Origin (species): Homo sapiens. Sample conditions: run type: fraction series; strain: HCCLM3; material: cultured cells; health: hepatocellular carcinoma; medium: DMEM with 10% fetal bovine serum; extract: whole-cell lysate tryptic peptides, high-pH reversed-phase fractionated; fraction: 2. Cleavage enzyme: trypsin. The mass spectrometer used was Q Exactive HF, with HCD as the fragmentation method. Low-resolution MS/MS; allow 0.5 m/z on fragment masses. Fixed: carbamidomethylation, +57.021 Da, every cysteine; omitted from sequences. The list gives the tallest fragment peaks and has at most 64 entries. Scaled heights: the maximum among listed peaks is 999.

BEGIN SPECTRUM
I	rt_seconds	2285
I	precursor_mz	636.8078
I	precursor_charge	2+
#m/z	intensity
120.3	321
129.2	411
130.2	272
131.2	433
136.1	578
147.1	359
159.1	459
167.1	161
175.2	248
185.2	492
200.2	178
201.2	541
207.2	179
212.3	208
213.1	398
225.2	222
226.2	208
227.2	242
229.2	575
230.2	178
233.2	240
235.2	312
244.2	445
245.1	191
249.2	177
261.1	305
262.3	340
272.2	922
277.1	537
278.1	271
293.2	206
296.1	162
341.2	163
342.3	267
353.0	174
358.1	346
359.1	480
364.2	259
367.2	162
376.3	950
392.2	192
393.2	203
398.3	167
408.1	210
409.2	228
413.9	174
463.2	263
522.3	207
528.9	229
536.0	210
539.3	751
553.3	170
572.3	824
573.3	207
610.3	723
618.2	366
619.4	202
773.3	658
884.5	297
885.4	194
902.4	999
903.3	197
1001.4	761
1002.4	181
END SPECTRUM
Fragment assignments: 902.4 is y7 | 376.3 is y3 | 272.2 is b3 | 1001.4 is y8 | 539.3 is y4 | 610.3 is y5 | 773.3 is y6 | 136.1 is imm. Y | 159.1 is b2 | 244.2 is a3 | 131.2 is a2 | 129.2 is y1-H2O | 147.1 is y1 | 262.3 is y2 | 522.3 is y4-NH3 | 903.3 is y7 13C | 1002.4 is y8 13C
Sequences that fit:
1) SAIVEYAYNDK, probability 99%
PTMs: none | Formula: C57H85N13O20 | Explained intensity: 42% | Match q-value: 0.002 | Neutral mass: 1271.601 Da | Cleavage: one end was not made by the enzyme